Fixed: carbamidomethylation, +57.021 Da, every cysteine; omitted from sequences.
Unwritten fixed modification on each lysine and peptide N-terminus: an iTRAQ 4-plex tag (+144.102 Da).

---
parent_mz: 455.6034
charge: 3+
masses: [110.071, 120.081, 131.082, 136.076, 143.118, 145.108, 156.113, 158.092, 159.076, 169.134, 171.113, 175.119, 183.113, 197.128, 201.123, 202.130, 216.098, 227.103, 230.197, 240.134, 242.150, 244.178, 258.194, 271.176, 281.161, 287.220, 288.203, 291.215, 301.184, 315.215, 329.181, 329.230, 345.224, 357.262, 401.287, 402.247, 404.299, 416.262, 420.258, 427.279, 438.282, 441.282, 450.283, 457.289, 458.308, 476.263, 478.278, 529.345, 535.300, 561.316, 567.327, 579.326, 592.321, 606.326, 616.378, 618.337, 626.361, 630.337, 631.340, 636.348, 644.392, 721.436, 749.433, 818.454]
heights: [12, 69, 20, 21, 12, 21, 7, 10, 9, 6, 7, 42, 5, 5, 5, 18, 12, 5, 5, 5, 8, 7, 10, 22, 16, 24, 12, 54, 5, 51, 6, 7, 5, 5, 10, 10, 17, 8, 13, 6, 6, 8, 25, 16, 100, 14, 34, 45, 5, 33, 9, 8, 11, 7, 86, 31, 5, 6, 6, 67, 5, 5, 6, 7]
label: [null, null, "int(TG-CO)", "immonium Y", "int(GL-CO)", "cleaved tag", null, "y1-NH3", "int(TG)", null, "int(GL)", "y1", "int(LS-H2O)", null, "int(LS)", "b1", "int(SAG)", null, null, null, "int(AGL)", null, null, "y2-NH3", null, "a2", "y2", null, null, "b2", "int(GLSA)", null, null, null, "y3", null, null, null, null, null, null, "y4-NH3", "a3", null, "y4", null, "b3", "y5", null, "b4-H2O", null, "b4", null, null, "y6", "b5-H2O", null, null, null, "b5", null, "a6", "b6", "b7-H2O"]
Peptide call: GIYTGLSAGLLR (99%)
Elemental formula: C59[13C]3H105N16[15N]O17; Theoretical neutral mass: 1363.7945 Da; Precursor error: -4.5 ppm; Explained intensity: 68%; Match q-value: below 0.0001; Protein match: Mitochondrial 2-oxoglutarate/malate carrier protein (Slc25a11, Q9CR62); Species: Mus musculus; Stretches of unproven order: none

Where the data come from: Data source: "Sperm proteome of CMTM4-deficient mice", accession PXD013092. organism=Mus musculus. Sample conditions: material: sperm; itraq mix: Cmtm4 knockout and wild type. Digestion: trypsin. The instrument in this experiment was Q Exactive.